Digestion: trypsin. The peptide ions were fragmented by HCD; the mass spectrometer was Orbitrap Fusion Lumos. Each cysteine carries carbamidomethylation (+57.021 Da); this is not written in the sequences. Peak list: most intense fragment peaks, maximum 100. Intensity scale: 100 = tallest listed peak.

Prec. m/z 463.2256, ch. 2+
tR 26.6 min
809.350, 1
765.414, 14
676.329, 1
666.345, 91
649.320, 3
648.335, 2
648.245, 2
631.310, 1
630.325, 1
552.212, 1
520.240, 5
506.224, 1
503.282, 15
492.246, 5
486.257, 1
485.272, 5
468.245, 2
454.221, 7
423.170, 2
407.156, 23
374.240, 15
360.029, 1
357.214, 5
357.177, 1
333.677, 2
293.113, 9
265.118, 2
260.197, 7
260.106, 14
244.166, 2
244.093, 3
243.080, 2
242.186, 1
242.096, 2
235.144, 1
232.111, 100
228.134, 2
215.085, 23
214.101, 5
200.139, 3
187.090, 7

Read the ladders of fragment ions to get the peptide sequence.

The precursor at m/z 463.2256 with charge 2+ has a neutral mass of 924.437 Da.

y series | from C-terminus | start H2O + H+ (19.018):
y2 260.197: +241.179 = maybe K + L/I; order not shown
y3 374.240: +114.043 = N
y4 503.282: +129.042 = E
y5 666.345: +163.063 = Y
y6 765.414: +99.069 = V
MH+ exceeds the last y ion by 160.03, corresponding to C(+57.02)

b ions read from the N-terminal end; the starting point is a proton (1.007):
b2 260.106: +259.099 = maybe C(+57.02) + V, or M + Q; order not shown
b3 423.170: +163.064 = Y
b4 552.212: +129.042 = E
Subtracting water and the last b ion from MH+: 355.22 = an open gap

Sequence with mass gaps: CVYEN<241.179>.

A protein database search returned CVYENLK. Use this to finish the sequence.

241.179 Da is LK, whose residues add up to 241.179.
Total: 924.438 Da calculated, 924.437 Da from the precursor.

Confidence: secure, 99%
Ions assigned: 232.111 (a2+); 666.345 (y5+); 407.156 (int. YEN); 503.282 (y4+); 374.240 (y3+); 765.414 (y6+); 260.106 (b2+); 293.113 (int. YE); 454.221 (precursor-H2O++); 260.197 (y2+); 485.272 (y4-H2O+); 520.240 (int. YENL); 357.214 (y3-NH3+); 200.139 (int. NL-CO); 244.093 (int. EN); 649.320 (y5-NH3+); 333.677 (y5++); 423.170 (b3+); 265.118 (int. YE-CO); 648.245 (b5-H2O+); 648.335 (y5-H2O+); 228.134 (int. NL); 242.096 (b2-H2O+); 357.177 (int. ENL); 486.257 (y4-NH3+); 552.212 (b4+); 242.186 (y2-H2O+); 506.224 (int. VYEN)